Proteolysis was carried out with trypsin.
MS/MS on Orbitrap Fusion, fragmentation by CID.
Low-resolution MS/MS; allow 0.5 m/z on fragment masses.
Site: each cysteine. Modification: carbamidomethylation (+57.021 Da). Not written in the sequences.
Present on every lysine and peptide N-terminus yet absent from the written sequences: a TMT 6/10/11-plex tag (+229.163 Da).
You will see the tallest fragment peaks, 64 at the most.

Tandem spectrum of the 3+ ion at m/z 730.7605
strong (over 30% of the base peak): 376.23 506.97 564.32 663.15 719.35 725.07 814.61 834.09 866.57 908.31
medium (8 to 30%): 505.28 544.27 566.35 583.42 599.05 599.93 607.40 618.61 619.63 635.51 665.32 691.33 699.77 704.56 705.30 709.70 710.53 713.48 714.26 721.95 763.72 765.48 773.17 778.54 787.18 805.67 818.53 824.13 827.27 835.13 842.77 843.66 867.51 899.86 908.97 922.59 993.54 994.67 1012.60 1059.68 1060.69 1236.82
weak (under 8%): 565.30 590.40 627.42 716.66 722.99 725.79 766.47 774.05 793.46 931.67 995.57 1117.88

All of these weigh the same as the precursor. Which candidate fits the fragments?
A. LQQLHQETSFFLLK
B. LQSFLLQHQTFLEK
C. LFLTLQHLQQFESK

Option: B; peptide: LQSFLLQHQTFLEK.

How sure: 0.99
Peak labels:
376.23,y1+
505.28,y2+
566.35,y7++
599.05,b8++
663.15,b9++
704.56,b10-H2O++
713.48,b10++
725.07,prec-H2O+++
765.48,y4+
766.47,y4+ iso1
787.18,b11++
818.53,b5+
843.66,b12++
866.57,y5+
867.51,y5+ iso1
908.31,b13++
931.67,b6+
994.67,y6+
995.57,y6+ iso1
1059.68,b7+
1060.69,b7+ iso1